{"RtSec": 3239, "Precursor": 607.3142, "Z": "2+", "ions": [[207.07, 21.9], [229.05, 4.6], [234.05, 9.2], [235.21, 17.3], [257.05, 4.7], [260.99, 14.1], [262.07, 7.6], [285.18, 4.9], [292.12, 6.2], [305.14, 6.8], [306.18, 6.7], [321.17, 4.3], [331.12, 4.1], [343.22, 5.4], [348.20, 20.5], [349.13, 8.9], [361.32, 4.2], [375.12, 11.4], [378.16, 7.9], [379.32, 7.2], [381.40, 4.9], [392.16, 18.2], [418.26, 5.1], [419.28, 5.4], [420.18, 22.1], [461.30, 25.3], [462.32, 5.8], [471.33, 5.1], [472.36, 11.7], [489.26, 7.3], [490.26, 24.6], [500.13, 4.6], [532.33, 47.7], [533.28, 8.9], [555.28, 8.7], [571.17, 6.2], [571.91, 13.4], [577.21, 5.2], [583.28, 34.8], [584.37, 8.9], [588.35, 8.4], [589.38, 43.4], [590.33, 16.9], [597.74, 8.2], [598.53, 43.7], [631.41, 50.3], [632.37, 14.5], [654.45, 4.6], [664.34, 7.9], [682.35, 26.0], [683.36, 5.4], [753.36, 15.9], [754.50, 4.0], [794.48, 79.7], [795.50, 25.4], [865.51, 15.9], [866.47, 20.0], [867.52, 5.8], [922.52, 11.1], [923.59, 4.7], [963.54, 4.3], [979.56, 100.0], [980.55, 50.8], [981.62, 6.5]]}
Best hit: AYGGAYVALNSK, probability 99%
PTMs: none | Matched intensity: 73% | Cleavages seen: 10 of 11 | Protein's organism: Thermaerobacillus caldiproteolyticus | Observed mass: 1212.614 Da | Order not shown by the fragments: S11-K12
Marked peaks:
| m/z | ion |
|---|---|
| 207.07 | a2 |
| 234.05 | y2 |
| 235.21 | b2 |
| 292.12 | b3 |
| 321.17 | a4 |
| 348.20 | y3 |
| 349.13 | b4 |
| 392.16 | a5 |
| 420.18 | b5 |
| 461.30 | y4 |
| 462.32 | y4 iso1 |
| 490.26 | y10^2 |
| 532.33 | y5 |
| 533.28 | y5 iso1 |
| 555.28 | a6 |
| 571.91 | y11^2 |
| 583.28 | b6 |
| 584.37 | b6 iso1 |
| 598.53 | prec-H2O^2 |
| 631.41 | y6 |
| 632.37 | y6 iso1 |
| 654.45 | a7 |
| 664.34 | b7-H2O |
| 682.35 | b7 |
| 683.36 | b7 iso1 |
| 753.36 | b8 |
| 754.50 | b8 iso1 |
| 794.48 | y7 |
| 795.50 | y7 iso1 |
| 865.51 | y8 |
| 866.47 | b9 |
| 867.52 | b9 iso1 |
| 922.52 | y9 |
| 923.59 | y9 iso1 |
| 963.54 | b10-NH3 |
| 979.56 | y10 |

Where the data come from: The sample material stems from Thermaerobacillus caldiproteolyticus. Experimental condition: strain: 1A02591; material: culture supernatant (secretome); medium: casein medium (0.3% casein, 0.2% yeast extract, artificial seawater, pH 7.5); time: 12 h growth at 55°C; extract: TCA/acetone precipitated proteins, trypsin digest; genome: JAEILW000000000. Proteolysis was carried out with trypsin. Peptides were fragmented with CID and the spectra were recorded on LTQ Orbitrap Elite. The fragment scans are low resolution (about ±0.5 m/z).